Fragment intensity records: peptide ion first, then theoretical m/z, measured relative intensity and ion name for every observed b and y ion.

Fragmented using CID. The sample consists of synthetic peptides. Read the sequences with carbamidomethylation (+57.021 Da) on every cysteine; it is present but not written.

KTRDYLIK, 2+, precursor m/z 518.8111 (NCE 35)
1. 147.113|3 = y(1)
2. 251.143|1 = b(4)²⁺
3. 260.197|16 = y(2)
4. 332.674|2 = b(5)²⁺
5. 373.281|4 = y(3)
6. 386.251|5 = b(3)
7. 389.216|23 = b(6)²⁺
8. 404.240|8 = y(6)²⁺
9. 445.758|81 = b(7)²⁺
10. 454.764|29 = y(7)²⁺
11. 501.278|93 = b(4)
12. 536.344|43 = y(4)
13. 651.371|7 = y(5)
14. 664.341|6 = b(5)
15. 777.425|44 = b(6)
16. 807.472|3 = y(6)
17. 890.509|100 = b(7)
18. 908.520|18 = y(7)

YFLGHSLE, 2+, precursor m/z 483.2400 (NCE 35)
1. 148.060|6 = y(1)
2. 261.145|2 = y(2)
3. 311.139|43 = b(2)
4. 328.174|2 = y(6)²⁺
5. 348.177|1 = y(3)
6. 401.708|3 = y(7)²⁺
7. 409.713|6 = b(7)²⁺
8. 424.223|7 = b(3)
9. 542.257|23 = y(5)
10. 618.303|4 = b(5)
11. 655.341|100 = y(6)
12. 705.336|3 = b(6)
13. 802.409|7 = y(7)
14. 818.420|20 = b(7)

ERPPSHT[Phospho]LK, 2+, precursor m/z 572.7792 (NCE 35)
1. 240.632|5 = b(4)²⁺
2. 260.197|39 = y(2)
3. 284.148|3 = b(5)²⁺
4. 286.151|42 = b(2)
5. 352.677|3 = b(6)²⁺
6. 381.681|2 = y(6)²⁺
7. 383.204|13 = b(3)
8. 430.207|1 = y(7)²⁺
9. 441.211|25 = y(3)
10. 443.184|6 = b(7)²⁺
11. 480.257|26 = b(4)
12. 499.726|37 = b(8)²⁺
13. 508.258|79 = y(8)²⁺
14. 665.302|7 = y(5)
15. 704.347|13 = b(6)
16. 762.355|25 = y(6)
17. 859.407|100 = y(7)
18. 885.361|3 = b(7)
19. 998.445|19 = b(8)
20. 1015.508|1 = y(8)

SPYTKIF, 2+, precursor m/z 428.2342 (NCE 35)
1. 166.086|62 = y(1)
2. 185.092|31 = b(2)
3. 279.170|9 = y(2)
4. 336.192|34 = y(5)²⁺
5. 345.695|25 = b(6)²⁺
6. 348.155|8 = b(3)
7. 384.718|36 = y(6)²⁺
8. 407.265|13 = y(3)
9. 449.203|2 = b(4)
10. 508.313|16 = y(4)
11. 577.298|12 = b(5)
12. 671.376|100 = y(5)
13. 690.382|58 = b(6)
14. 768.429|2 = y(6)

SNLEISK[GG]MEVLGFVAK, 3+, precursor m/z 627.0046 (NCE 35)
1. 202.082|6 = b(2)
2. 218.150|2 = y(2)
3. 261.158|2 = y(5)²⁺
4. 315.166|5 = b(3)
5. 317.218|4 = y(3)
6. 317.700|2 = y(6)²⁺
7. 367.234|3 = y(7)²⁺
8. 431.755|1 = y(8)²⁺
9. 443.735|3 = b(7)²⁺
10. 444.209|13 = b(4)
11. 464.287|10 = y(4)
12. 497.276|7 = y(9)²⁺
13. 509.255|4 = b(8)²⁺
14. 521.308|100 = y(5)
15. 557.293|22 = b(5)
16. 573.777|11 = b(9)²⁺
17. 618.344|11 = y(10)²⁺
18. 634.392|27 = y(6)
19. 644.325|6 = b(6)
20. 661.860|14 = y(11)²⁺
21. 679.853|36 = b(11)²⁺
22. 708.364|4 = b(12)²⁺
23. 718.403|25 = y(12)²⁺
24. 733.461|25 = y(7)
25. 781.898|6 = b(13)²⁺
26. 782.924|36 = y(13)²⁺
27. 831.432|6 = b(14)²⁺
28. 839.466|26 = y(14)²⁺
29. 862.503|12 = y(8)
30. 866.951|7 = b(15)²⁺
31. 886.463|5 = b(7)
32. 896.487|1 = y(15)²⁺
33. 993.544|3 = y(9)
34. 1017.503|3 = b(8)
35. 1146.546|2 = b(9)
36. 1245.614|3 = b(10)

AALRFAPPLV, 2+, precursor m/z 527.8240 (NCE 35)
1. 328.223|3 = y(3)
2. 364.216|3 = b(7)²⁺
3. 412.742|23 = b(8)²⁺
4. 425.276|100 = y(4)
5. 456.787|1 = y(8)²⁺
6. 469.285|78 = b(9)²⁺
7. 492.305|2 = y(9)²⁺
8. 496.313|3 = y(5)
9. 630.372|98 = b(6)
10. 643.381|1 = y(6)
11. 727.425|5 = b(7)
12. 937.562|4 = b(9)

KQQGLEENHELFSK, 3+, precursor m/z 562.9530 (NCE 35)
1. 234.145|8 = y(2)
2. 257.161|3 = b(2)
3. 381.213|20 = y(3)
4. 385.219|3 = b(3)
5. 437.725|19 = y(7)²⁺
6. 442.241|1 = b(4)
7. 494.297|15 = y(4)
8. 502.246|12 = y(8)²⁺
9. 532.760|12 = b(9)²⁺
10. 555.325|4 = b(5)
11. 566.767|1 = y(9)²⁺
12. 597.281|14 = b(10)²⁺
13. 623.340|21 = y(5)
14. 651.820|21 = y(11)²⁺
15. 653.823|15 = b(11)²⁺
16. 684.367|8 = b(6)
17. 715.849|17 = y(12)²⁺
18. 727.357|22 = b(12)²⁺
19. 760.399|7 = y(6)
20. 770.873|100 = b(13)²⁺
21. 779.878|49 = y(13)²⁺
22. 813.410|11 = b(7)
23. 874.442|5 = y(7)
24. 927.453|5 = b(8)
25. 1003.484|2 = y(8)
26. 1132.527|2 = y(9)
27. 1302.632|2 = y(11)

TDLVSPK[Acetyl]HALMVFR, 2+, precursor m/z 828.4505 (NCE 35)
1. 322.187|7 = y(2)
2. 330.166|13 = b(3)
3. 421.256|11 = y(3)
4. 429.234|6 = b(4)
5. 437.242|3 = y(7)²⁺
6. 460.745|1 = b(8)²⁺
7. 516.266|8 = b(5)
8. 522.295|11 = y(8)²⁺
9. 552.296|20 = y(4)
10. 552.806|5 = b(10)²⁺
11. 570.821|58 = y(9)²⁺
12. 613.319|2 = b(6)
13. 614.337|53 = y(10)²⁺
14. 663.871|24 = y(11)²⁺
15. 665.380|19 = y(5)
16. 667.860|3 = b(12)²⁺
17. 720.413|100 = y(12)²⁺
18. 736.417|28 = y(6)
19. 741.395|6 = b(13)²⁺
20. 777.927|7 = y(13)²⁺
21. 783.425|6 = b(7)
22. 873.476|29 = y(7)
23. 920.484|8 = b(8)
24. 991.521|6 = b(9)
25. 1043.582|7 = y(8)
26. 1104.605|12 = b(10)
27. 1140.635|87 = y(9)
28. 1227.667|75 = y(10)
29. 1235.645|6 = b(11)
30. 1326.735|5 = y(11)
31. 1334.714|8 = b(12)
32. 1481.782|3 = b(13)

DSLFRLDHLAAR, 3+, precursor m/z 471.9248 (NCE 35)
1. 175.119|28 = y(1)
2. 203.066|7 = b(2)
3. 215.642|2 = y(4)²⁺
4. 246.156|5 = y(2)
5. 284.172|31 = y(5)²⁺
6. 316.150|4 = b(3)
7. 317.193|55 = y(3)
8. 341.685|4 = y(6)²⁺
9. 366.706|2 = b(6)²⁺
10. 398.227|2 = y(7)²⁺
11. 424.219|1 = b(7)²⁺
12. 430.277|60 = y(4)
13. 463.219|20 = b(4)
14. 476.278|2 = y(8)²⁺
15. 492.749|62 = b(8)²⁺
16. 549.812|100 = y(9)²⁺
17. 567.336|18 = y(5)
18. 584.809|7 = b(10)²⁺
19. 606.354|51 = y(10)²⁺
20. 619.320|4 = b(5)
21. 620.328|5 = b(11)²⁺
22. 649.870|5 = y(11)²⁺
23. 682.363|2 = y(6)
24. 732.404|6 = b(6)
25. 795.447|1 = y(7)
26. 847.431|20 = b(7)
27. 984.490|7 = b(8)

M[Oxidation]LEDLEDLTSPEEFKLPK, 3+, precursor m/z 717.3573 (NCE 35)
1. 244.166|4 = y(2)
2. 261.127|6 = b(2)
3. 357.250|2 = y(3)
4. 390.169|7 = b(3)
5. 485.345|2 = y(4)
6. 494.279|12 = y(8)²⁺
7. 505.196|4 = b(4)
8. 537.795|8 = y(9)²⁺
9. 588.319|7 = y(10)²⁺
10. 618.280|4 = b(5)
11. 632.413|2 = y(5)
12. 644.861|8 = y(11)²⁺
13. 702.374|12 = y(12)²⁺
14. 761.456|1 = y(6)
15. 766.896|22 = y(13)²⁺
16. 823.438|11 = y(14)²⁺
17. 862.350|4 = b(7)
18. 880.951|44 = y(15)²⁺
19. 945.473|100 = y(16)²⁺
20. 953.953|2 = b(16)²⁺
21. 975.434|2 = b(8)
22. 987.551|8 = y(8)
23. 1002.480|11 = b(17)²⁺
24. 1074.583|4 = y(9)
25. 1076.482|3 = b(9)
26. 1175.631|1 = y(10)

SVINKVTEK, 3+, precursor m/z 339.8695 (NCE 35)
1. 187.108|54 = b(2)
2. 238.639|2 = y(4)²⁺
3. 321.203|6 = b(6)²⁺
4. 359.708|17 = y(6)²⁺
5. 377.203|9 = y(3)
6. 416.250|100 = y(7)²⁺
7. 465.785|7 = y(8)²⁺
8. 476.271|2 = y(4)
9. 604.366|2 = y(5)

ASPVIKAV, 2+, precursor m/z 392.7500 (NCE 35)
1. 118.086|1 = y(1)
2. 159.076|3 = b(2)
3. 189.123|1 = y(2)
4. 313.715|100 = y(6)²⁺
5. 357.231|1 = y(7)²⁺
6. 430.302|3 = y(4)
7. 468.282|1 = b(5)
8. 529.371|1 = y(5)
9. 596.377|1 = b(6)
10. 626.424|12 = y(6)
11. 667.414|2 = b(7)